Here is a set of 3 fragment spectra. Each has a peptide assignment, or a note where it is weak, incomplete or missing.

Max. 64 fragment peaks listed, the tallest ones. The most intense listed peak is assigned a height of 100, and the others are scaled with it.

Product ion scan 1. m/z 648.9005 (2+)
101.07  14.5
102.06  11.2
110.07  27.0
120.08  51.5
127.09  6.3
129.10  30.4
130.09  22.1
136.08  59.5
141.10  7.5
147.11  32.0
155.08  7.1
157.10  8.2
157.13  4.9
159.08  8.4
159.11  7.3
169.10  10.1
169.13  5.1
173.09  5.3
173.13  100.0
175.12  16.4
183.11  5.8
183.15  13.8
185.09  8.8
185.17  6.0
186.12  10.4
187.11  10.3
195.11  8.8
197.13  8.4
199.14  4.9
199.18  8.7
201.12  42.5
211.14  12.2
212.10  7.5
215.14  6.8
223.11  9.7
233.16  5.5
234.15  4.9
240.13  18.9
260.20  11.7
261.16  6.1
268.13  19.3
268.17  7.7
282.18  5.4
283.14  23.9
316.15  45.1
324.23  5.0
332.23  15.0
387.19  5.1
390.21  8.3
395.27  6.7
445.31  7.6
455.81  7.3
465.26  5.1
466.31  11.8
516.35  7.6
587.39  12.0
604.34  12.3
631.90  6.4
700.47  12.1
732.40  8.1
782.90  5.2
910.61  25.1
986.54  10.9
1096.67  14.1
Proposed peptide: TVDAPILAAIK(cam)K
Posterior probability: 0.90
Chemical formula: C59H105N15O17 | Observed mass: 1295.786 Da
Fragment assignments: 129.10 [y1-H2O], 130.09 [y1-NH3], 147.11 [y1], 173.13 [a2], 183.11 [b2-H2O], 201.12 [b2], 282.18 [API internal], 316.15 [b3], 324.23 [PIL internal], 332.23 [y2], 387.19 [b4], 395.27 [APIL internal], 445.31 [y3], 455.81 [y8++], 466.31 [PILAA internal], 516.35 [y4], 587.39 [y5], 700.47 [y6], 910.61 [y8], 1096.67 [y10]

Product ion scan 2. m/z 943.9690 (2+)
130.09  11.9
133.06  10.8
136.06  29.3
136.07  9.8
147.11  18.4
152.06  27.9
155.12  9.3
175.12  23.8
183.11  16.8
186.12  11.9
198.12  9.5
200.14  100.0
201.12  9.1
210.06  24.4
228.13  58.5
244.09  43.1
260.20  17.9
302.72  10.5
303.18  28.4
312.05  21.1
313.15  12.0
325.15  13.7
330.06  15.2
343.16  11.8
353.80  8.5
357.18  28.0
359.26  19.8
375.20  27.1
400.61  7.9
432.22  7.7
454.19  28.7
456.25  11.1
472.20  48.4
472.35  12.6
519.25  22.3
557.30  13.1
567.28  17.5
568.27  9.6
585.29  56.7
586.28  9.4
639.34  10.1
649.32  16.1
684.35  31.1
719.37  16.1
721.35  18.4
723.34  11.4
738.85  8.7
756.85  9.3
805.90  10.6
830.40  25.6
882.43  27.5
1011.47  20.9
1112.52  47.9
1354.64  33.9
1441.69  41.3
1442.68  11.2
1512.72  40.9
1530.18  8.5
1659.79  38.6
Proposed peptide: NIFASGK(cam)TEYTVSEQR
Posterior probability: 0.90
Chemical formula: C81H127N23O29 | Observed mass: 1885.923 Da
Fragment assignments: 136.07 [imm Y], 175.12 [y1], 183.11 [TV-H2O internal], 200.14 [a2], 201.12 [TV internal], 228.13 [b2], 303.18 [y2], 375.20 [b3], 432.22 [y3], 519.25 [y4], 649.32 [y10++], 719.37 [y6], 721.35 [y12++], 830.40 [y14++], 882.43 [y7], 1011.47 [y8], 1112.52 [y9], 1354.64 [y11], 1441.69 [y12], 1512.72 [y13], 1659.79 [y14]

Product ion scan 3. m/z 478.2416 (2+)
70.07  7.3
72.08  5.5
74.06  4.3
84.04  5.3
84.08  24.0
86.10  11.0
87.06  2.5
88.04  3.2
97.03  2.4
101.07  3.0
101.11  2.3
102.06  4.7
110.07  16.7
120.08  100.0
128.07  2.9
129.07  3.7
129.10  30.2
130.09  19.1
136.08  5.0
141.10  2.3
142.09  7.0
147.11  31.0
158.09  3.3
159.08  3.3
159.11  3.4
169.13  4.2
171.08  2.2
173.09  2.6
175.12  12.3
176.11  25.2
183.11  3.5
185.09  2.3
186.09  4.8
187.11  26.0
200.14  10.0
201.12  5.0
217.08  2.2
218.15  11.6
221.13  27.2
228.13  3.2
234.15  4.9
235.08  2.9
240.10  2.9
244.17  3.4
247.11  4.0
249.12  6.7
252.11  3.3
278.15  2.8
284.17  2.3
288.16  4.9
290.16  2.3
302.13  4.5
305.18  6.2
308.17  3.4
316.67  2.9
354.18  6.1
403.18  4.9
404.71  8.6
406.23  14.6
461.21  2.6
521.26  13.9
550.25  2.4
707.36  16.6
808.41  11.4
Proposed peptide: FTK(cm)DTSAK
Posterior probability: 0.75
Observed mass: 954.469 Da
Fragment assignments: 74.06 [imm T], 84.08 [imm K-NH3], 88.04 [imm D], 101.11 [imm K], 120.08 [imm F], 129.10 [y1-H2O], 130.09 [y1-NH3], 147.11 [y1], 159.08 [SA internal], 200.14 [y2-H2O], 201.12 [y2-NH3], 217.08 [DT internal], 218.15 [y2], 221.13 [a2], 249.12 [b2], 288.16 [y3-NH3], 302.13 [K(cm)D internal], 305.18 [y3], 354.18 [y6++], 403.18 [TK(cm)D internal], 404.71 [y7++], 406.23 [y4], 521.26 [y5], 550.25 [b4], 707.36 [y6], 808.41 [y7]

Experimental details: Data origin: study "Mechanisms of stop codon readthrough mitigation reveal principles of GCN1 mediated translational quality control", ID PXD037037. The study covers Caenorhabditis elegans and Homo sapiens. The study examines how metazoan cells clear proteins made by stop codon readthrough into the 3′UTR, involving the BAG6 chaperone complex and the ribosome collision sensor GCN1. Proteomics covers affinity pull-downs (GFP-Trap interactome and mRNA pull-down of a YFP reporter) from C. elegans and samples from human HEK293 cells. The peptides result from digestion with trypsin. Instrument: Q Exactive HF, HCD.